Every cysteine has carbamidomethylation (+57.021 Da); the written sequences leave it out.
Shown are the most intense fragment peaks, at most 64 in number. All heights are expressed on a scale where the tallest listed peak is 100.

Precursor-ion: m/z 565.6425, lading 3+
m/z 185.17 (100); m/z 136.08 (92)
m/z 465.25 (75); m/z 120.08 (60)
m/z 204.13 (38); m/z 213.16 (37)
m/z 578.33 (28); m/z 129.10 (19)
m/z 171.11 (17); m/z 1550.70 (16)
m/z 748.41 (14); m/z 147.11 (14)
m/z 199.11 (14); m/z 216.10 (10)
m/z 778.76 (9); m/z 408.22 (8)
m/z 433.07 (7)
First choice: LVSQPTYASGLIGGFGK (probable, 90%)
Mods: none; Calculated mass: 1693.9039 Da; Mass error: +1.0 ppm; Cleavages seen: 6 of 16; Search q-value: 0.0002; Protein match: Mitochondrial phosphate carrier protein (SMACR_04143, A0A8S8ZS97); Protein positions: 155-171; Protein's organism: Sordaria macrospora
Peak assignments:
m/z 185.17 (100) = a2; m/z 136.08 (92) = imm. Y
m/z 465.25 (75) = y5; m/z 120.08 (60) = imm. F
m/z 204.13 (38) = y2; m/z 213.16 (37) = b2
m/z 578.33 (28) = y6; m/z 129.10 (19) = y1-H2O
m/z 171.11 (17) = internal GL; m/z 1550.70 (16) = unassigned
m/z 748.41 (14) = unassigned; m/z 147.11 (14) = y1
m/z 199.11 (14) = internal PT; m/z 216.10 (10) = internal SQ
m/z 778.76 (9) = unassigned; m/z 408.22 (8) = y4
m/z 433.07 (7) = unassigned

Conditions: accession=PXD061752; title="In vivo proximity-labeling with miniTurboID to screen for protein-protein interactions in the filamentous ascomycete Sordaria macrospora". In terms of species, the sample is from Sordaria macrospora. The sample: material: mycelium, biotin affinity-enriched proteins; medium: Biomalt maize medium. Peptides were generated by digestion with trypsin. Mass spectrometer used: Q Exactive HF. The software merged each recognised isotope cluster into one peak at charge 1.